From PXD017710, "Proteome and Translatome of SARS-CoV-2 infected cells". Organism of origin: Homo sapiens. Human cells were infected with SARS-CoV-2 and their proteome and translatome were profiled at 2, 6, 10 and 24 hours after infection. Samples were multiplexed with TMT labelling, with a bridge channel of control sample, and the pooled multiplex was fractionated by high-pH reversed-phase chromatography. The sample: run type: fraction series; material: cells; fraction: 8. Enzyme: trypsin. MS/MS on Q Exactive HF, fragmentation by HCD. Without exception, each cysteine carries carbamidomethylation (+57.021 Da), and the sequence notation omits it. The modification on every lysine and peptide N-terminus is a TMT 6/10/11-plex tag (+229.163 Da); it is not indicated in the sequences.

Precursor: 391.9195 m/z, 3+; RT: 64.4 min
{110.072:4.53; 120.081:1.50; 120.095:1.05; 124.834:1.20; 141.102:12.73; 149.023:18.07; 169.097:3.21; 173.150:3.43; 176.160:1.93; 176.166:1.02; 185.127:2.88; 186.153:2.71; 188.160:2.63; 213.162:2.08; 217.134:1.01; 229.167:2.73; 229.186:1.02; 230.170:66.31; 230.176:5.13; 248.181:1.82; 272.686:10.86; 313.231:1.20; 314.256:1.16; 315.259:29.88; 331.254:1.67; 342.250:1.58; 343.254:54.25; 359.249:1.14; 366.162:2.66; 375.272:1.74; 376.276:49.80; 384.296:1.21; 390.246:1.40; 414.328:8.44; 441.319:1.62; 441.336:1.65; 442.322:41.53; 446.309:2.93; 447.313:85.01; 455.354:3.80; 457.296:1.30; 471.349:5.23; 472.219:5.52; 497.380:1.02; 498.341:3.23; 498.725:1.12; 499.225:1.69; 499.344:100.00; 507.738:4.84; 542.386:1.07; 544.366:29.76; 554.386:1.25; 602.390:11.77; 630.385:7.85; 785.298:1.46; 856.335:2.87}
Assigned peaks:
y1+ +K 376.28
y2+ +A 447.31
y3+ +P 544.37
y3++ 272.69
b1+ +L 343.25
b2+ +V 442.32
b3+ +G 499.34
b4+ +M 630.39
y1-NH3+ 359.25
a1+ 315.26
a2+ 414.33
a3+ 471.35
a4+ 602.39
internal PA-CO 141.10
internal PA 169.10
whole tag 230.17
Rank 1: LVGMPAK, 0.99
PTMs: only the fixed ones | Theoretical neutral mass: 1172.7357 Da | Precursor mass error: +0.8 ppm | Intensity explained: 83% | Cleavages seen: 6 of 6 | Protein: Stress-70 protein, mitochondrial (HSPA9, P38646) | Location: 100-106 | Precursor neutral mass: 1172.737 Da